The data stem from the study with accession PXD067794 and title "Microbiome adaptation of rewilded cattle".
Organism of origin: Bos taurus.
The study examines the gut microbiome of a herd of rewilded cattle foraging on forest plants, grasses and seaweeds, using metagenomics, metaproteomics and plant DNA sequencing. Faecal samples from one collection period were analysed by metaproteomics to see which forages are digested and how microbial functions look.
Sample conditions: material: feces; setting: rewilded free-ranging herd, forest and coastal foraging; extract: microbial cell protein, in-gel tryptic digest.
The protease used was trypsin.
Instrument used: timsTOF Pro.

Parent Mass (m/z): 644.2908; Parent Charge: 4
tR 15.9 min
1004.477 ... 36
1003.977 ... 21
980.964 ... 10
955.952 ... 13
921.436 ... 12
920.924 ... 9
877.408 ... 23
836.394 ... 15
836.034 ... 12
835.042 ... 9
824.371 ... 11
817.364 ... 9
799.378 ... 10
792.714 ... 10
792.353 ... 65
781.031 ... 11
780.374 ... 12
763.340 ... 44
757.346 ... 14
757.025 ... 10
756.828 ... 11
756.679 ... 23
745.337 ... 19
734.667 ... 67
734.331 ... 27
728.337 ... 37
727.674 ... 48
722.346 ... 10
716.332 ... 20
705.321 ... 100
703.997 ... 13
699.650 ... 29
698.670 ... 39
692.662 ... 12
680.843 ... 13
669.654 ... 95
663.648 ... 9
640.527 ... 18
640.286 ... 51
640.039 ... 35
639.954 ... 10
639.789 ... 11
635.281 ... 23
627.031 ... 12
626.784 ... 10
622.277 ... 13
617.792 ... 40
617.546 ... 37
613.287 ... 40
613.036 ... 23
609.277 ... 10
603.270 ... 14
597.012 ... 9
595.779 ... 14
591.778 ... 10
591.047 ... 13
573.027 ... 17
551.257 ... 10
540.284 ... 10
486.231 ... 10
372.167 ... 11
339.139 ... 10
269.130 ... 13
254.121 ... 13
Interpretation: AGASSSP[+15.9949]C[+57.0215]SETYHGKYANSEVEVK [30%]
Precursor neutral mass: 2573.134 Da
Matched peaks:
1004.477 ... 36 none
1003.977 ... 21 none
980.964 ... 10 none
955.952 ... 13 none
921.436 ... 12 none
920.924 ... 9 y16++
877.408 ... 23 y15++
836.394 ... 15 none
836.034 ... 12 none
835.042 ... 9 y23+++
824.371 ... 11 none
817.364 ... 9 none
799.378 ... 10 none
792.714 ... 10 none
792.353 ... 65 y21+++
781.031 ... 11 none
780.374 ... 12 none
763.340 ... 44 y20+++
757.346 ... 14 none
757.025 ... 10 none
756.828 ... 11 none
756.679 ... 23 none
745.337 ... 19 none
734.667 ... 67 y19+++ isotope
734.331 ... 27 y19+++
728.337 ... 37 none
727.674 ... 48 none
722.346 ... 10 none
716.332 ... 20 none
705.321 ... 100 y18+++
703.997 ... 13 none
699.650 ... 29 none
698.670 ... 39 none
692.662 ... 12 none
680.843 ... 13 y12++
669.654 ... 95 none
663.648 ... 9 none
640.527 ... 18 none
640.286 ... 51 precursor-NH3++++ isotope
640.039 ... 35 precursor-NH3++++
639.954 ... 10 none
639.789 ... 11 precursor-H2O++++
635.281 ... 23 none
627.031 ... 12 none
626.784 ... 10 none
622.277 ... 13 none
617.792 ... 40 none
617.546 ... 37 none
613.287 ... 40 none
613.036 ... 23 none
609.277 ... 10 none
603.270 ... 14 none
597.012 ... 9 none
595.779 ... 14 none
591.778 ... 10 none
591.047 ... 13 none
573.027 ... 17 none
551.257 ... 10 none
540.284 ... 10 none
486.231 ... 10 none
372.167 ... 11 none
339.139 ... 10 none
269.130 ... 13 none
254.121 ... 13 none